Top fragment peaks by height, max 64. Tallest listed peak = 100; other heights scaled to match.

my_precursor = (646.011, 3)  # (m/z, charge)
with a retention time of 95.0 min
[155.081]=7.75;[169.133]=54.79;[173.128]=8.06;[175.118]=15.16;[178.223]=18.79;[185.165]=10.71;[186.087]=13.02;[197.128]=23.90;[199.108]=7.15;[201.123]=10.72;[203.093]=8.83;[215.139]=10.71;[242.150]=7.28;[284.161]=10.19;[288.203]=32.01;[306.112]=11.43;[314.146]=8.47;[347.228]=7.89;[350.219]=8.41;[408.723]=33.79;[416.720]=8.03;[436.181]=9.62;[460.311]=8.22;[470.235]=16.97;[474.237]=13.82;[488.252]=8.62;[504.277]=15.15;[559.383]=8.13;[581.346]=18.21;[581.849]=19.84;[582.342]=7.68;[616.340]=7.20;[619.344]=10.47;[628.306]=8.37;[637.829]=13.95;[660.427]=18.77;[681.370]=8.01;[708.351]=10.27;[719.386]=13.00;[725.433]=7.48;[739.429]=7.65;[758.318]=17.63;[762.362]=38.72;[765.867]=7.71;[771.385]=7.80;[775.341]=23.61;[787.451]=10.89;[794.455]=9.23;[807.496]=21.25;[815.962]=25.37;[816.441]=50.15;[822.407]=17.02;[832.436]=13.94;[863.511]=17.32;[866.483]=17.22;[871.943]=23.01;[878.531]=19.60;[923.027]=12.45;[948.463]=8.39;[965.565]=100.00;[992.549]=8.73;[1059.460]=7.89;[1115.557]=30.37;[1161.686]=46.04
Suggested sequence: ANQGVTGM(ox)PVSAFTVILSK
Conf.: 99%
PTMs: oxidation on M8
Calculated mass: 1935.0135 Da
Bond coverage: 12 of 18
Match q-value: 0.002
Protein: Collagen alpha-1(X) chain (COL10A1, Q03692)
Organism: Homo sapiens
Termini: one end was not made by the enzyme
Order not fixed by the main ion series: A1-N2, G4-V5, T6-G7, P9-V10, L17-K19
Identified fragments:
[155.081]=7.75 = n/a;[169.133]=54.79 = n/a;[173.128]=8.06 = n/a;[175.118]=15.16 = n/a;[178.223]=18.79 = n/a;[185.165]=10.71 = n/a;[186.087]=13.02 = b_2;[197.128]=23.90 = n/a;[199.108]=7.15 = n/a;[201.123]=10.72 = n/a;[203.093]=8.83 = n/a;[215.139]=10.71 = n/a;[242.150]=7.28 = n/a;[284.161]=10.19 = internal PVS;[288.203]=32.01 = n/a;[306.112]=11.43 = internal TGM(ox);[314.146]=8.47 = b_3;[347.228]=7.89 = y_3;[350.219]=8.41 = n/a;[408.723]=33.79 = n/a;[416.720]=8.03 = n/a;[436.181]=9.62 = n/a;[460.311]=8.22 = y_4;[470.235]=16.97 = b_5;[474.237]=13.82 = n/a;[488.252]=8.62 = n/a;[504.277]=15.15 = n/a;[559.383]=8.13 = y_5;[581.346]=18.21 = y_11(2+);[581.849]=19.84 = y_11(2+) M+1;[582.342]=7.68 = n/a;[616.340]=7.20 = n/a;[619.344]=10.47 = n/a;[628.306]=8.37 = b_7;[637.829]=13.95 = n/a;[660.427]=18.77 = y_6;[681.370]=8.01 = n/a;[708.351]=10.27 = n/a;[719.386]=13.00 = n/a;[725.433]=7.48 = n/a;[739.429]=7.65 = n/a;[758.318]=17.63 = b_8-NH3;[762.362]=38.72 = n/a;[765.867]=7.71 = n/a;[771.385]=7.80 = n/a;[775.341]=23.61 = b_8;[787.451]=10.89 = n/a;[794.455]=9.23 = n/a;[807.496]=21.25 = y_7;[815.962]=25.37 = n/a;[816.441]=50.15 = n/a;[822.407]=17.02 = n/a;[832.436]=13.94 = n/a;[863.511]=17.32 = n/a;[866.483]=17.22 = n/a;[871.943]=23.01 = n/a;[878.531]=19.60 = y_8;[923.027]=12.45 = n/a;[948.463]=8.39 = n/a;[965.565]=100.00 = y_9;[992.549]=8.73 = n/a;[1059.460]=7.89 = n/a;[1115.557]=30.37 = n/a;[1161.686]=46.04 = y_11

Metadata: The sample is from Homo sapiens. Proteolysis was carried out with trypsin. Run on Orbitrap Fusion Lumos, fragmented with HCD.